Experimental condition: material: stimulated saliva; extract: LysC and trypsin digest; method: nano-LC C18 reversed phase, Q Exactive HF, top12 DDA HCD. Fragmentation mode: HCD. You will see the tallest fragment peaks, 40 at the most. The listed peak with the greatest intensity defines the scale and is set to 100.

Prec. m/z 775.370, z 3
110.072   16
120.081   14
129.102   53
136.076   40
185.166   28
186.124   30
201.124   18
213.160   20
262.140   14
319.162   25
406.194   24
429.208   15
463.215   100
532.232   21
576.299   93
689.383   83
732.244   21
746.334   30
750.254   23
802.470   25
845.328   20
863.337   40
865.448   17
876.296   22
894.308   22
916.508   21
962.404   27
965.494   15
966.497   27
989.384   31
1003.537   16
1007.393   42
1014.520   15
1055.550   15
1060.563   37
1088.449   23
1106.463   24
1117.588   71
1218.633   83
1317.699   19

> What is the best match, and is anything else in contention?
GSPGSC(cam)C(cam)TSIVTGGSNIILGSGKD 0.99

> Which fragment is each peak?
463.215 is y5, 576.299 is y6, 1218.633 is y13, 689.383 is y7, 1117.588 is y12, 1007.393 is b10, 1060.563 is y11, 989.384 is b10-H2O, 186.124 is int(GK), 185.166 is int(IV-CO), 319.162 is y3, 802.470 is y8, 406.194 is y4, 1106.463 is b11, 1088.449 is b11-H2O, 876.296 is b9-H2O, 894.308 is b9, 916.508 is y9, 213.160 is int(IV), 1317.699 is y14, 201.124 is int(SI), 1003.537 is y10, 262.140 is y2

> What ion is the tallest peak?
m/z 463.215, ion y5, the last 5 residues (GSGKD), charge 1+.

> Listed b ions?
b9, b10 and b11.